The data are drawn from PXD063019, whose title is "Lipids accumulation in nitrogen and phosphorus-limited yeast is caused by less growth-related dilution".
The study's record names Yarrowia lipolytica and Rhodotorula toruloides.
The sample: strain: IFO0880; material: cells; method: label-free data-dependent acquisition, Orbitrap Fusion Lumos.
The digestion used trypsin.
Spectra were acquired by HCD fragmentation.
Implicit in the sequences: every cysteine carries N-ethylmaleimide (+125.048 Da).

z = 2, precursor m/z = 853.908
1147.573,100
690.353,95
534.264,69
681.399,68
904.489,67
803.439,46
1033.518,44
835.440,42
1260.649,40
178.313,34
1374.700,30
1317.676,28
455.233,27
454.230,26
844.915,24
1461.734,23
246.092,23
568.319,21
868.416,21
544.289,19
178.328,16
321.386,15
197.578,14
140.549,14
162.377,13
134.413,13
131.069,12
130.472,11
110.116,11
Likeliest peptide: MNSGGINETLGVSGSAGR, confident
Modified residues: none
Calculated monoisotopic mass: 1705.8053 Da
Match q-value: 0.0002
Observed mass: 1705.801 Da
Residues the ladder does not order: M1-N2, G11-V12, S13-R18
Labelled peaks: 1147.57 y12, 690.35 y8, 534.26 y6, 904.49 y10, 803.44 y9, 1033.52 y11, 1260.65 y13, 1374.70 y15, 1317.68 y14, 844.92 precursor-H2O^2, 1461.73 y16, 246.09 b2